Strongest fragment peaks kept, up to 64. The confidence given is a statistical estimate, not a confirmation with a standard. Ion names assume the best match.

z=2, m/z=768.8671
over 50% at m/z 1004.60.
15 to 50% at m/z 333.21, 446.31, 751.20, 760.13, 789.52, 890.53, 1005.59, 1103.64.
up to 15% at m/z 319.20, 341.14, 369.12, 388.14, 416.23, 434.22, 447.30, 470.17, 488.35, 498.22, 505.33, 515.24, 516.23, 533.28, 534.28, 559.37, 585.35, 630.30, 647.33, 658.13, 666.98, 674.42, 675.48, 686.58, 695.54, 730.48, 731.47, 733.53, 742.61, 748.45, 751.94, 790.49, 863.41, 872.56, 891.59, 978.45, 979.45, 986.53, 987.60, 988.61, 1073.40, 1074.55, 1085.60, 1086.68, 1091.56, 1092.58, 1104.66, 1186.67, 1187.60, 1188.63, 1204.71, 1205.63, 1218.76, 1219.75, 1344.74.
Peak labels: [(1004.60, "y9"), (1005.59, "y9 M+1"), (890.53, "y8"), (760.13, "prec-H2O(2+)"), (1103.64, "y10"), (789.52, "y7"), (333.21, "y3"), (446.31, "y4"), (434.22, "b4"), (533.28, "b5"), (987.60, "y9-NH3"), (986.53, "y9-H2O"), (559.37, "y5"), (674.42, "y6"), (891.59, "y8 M+1"), (1204.71, "b11"), (1187.60, "b11-NH3"), (516.23, "b5-NH3"), (1104.66, "y10 M+1"), (416.23, "b4-H2O"), (505.33, "a5"), (1091.56, "b10"), (1074.55, "b10-NH3"), (630.30, "b6-NH3"), (1218.76, "y11"), (790.49, "y7 M+1"), (1205.63, "b11 M+1"), (515.24, "b5-H2O"), (978.45, "b9"), (647.33, "b6"), (1188.63, "b11-NH3 M+1"), (695.54, "y13(2+)"), (863.41, "b8"), (447.30, "y4 M+1"), (666.98, "y12(2+)"), (1186.67, "b11-H2O"), (988.61, "y9-NH3 M+1"), (1219.75, "y11 M+1"), (748.45, "b7"), (675.48, "y6 M+1"), (979.45, "b9 M+1"), (1085.60, "y10-H2O"), (534.28, "b5 M+1"), (1092.58, "b10 M+1"), (319.20, "b3"), (730.48, "b7-H2O"), (872.56, "y8-H2O"), (1344.74, "b13-H2O")]
Candidate sequences:
1. FGNDVNTDDIISAR, secure
PTMs: none; Molecular formula: C64H101N19O25; Precursor mass error: -1.3 ppm; Matched intensity: 86%; Order not shown by the fragments: S12-R14

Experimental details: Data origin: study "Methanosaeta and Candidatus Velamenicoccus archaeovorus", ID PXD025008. Sample details: run type: fraction series; organism: Methanosaeta and Candidatus Velamenicoccus archaeovorus (enrichment culture); material: cells; medium: methanogenic medium with limonene as carbon source; fraction: gel slice 10. enzyme=trypsin. Acquisition details: instrument LTQ Orbitrap Velos, fragmentation CID. MS2 resolution: low (0.5 m/z tolerance).